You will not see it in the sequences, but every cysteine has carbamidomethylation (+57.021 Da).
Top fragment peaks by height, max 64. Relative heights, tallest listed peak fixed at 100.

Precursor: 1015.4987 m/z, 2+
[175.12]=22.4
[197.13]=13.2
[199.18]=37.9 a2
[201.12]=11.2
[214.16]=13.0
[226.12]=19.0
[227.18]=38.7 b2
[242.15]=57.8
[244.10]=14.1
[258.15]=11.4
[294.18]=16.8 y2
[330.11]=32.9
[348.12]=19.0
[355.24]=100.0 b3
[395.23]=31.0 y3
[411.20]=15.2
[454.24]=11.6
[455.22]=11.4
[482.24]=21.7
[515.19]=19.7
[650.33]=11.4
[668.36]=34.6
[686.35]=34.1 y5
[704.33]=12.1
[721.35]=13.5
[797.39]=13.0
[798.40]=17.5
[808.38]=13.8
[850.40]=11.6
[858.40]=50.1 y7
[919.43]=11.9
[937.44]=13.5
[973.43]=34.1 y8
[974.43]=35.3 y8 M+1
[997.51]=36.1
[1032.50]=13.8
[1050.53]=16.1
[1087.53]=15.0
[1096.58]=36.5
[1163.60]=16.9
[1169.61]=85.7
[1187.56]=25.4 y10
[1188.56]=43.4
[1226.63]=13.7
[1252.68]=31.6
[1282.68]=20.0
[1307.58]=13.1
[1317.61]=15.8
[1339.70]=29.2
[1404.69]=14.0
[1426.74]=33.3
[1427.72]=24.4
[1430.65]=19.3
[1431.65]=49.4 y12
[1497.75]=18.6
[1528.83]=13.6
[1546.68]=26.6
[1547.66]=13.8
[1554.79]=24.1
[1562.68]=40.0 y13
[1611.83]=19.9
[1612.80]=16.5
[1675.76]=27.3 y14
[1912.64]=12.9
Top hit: LLQLMN[Deamidated]ETIDGDYQTFK
How sure: 80%
Measured neutral mass: 2028.983 Da

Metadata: Sample conditions: organism: Diploria labyrinthiformis; material: coral nubbin (tissue with skeleton). The digest was prepared with trypsin. For these measurements the instrument was Orbitrap Fusion Lumos.